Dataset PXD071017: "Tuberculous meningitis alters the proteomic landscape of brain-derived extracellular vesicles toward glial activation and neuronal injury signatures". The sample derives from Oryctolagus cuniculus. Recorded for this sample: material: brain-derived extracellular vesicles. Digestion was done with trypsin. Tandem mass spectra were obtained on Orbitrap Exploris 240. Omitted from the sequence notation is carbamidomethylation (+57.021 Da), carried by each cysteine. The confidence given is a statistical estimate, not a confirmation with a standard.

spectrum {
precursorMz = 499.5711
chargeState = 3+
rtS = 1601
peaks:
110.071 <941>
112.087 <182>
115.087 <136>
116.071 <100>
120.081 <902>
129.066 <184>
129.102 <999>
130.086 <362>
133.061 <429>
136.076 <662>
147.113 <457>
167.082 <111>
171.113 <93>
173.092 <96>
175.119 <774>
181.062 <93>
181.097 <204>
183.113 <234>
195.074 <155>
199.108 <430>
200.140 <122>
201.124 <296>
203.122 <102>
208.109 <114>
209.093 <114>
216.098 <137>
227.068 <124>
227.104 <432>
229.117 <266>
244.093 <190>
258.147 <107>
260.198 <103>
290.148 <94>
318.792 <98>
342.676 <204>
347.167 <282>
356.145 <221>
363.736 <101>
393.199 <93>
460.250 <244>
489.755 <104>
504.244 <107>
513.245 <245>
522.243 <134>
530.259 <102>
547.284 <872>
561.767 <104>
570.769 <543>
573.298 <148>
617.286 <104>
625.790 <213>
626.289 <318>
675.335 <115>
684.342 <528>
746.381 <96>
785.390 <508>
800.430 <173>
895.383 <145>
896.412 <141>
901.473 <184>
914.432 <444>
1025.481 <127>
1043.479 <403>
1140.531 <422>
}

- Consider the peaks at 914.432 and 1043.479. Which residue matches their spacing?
  The interval measures 129.047 and matches glutamate (E), residue mass 129.043.

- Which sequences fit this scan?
  IDQPEETHSIGRD - 0.99

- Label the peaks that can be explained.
  y2 290.148
y3 347.167
y4 460.250
y5 547.284
y6 684.342
y6²⁺ 342.676
y7 785.390
y7²⁺ 393.199
y8 914.432
y9 1043.479
y9²⁺ 522.243
y10 1140.531
y10²⁺ 570.769
b2 229.117
y5-NH3 530.259
y8-H2O 896.412
y10-H2O²⁺ 561.767
y11-H2O²⁺ 625.790
y11-NH3²⁺ 626.289
a2 201.124
int IG 171.113
int PE-CO 199.108
int PE-H2O 209.093
int DQ-CO 216.098
int PE 227.104
int DQ 244.093
int SIG 258.147
int PEE 356.145
Imm-H 110.071
Imm-R-NH3 112.087

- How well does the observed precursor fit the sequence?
  Calculation gives m/z 499.5707, hence an error of +0.8 ppm.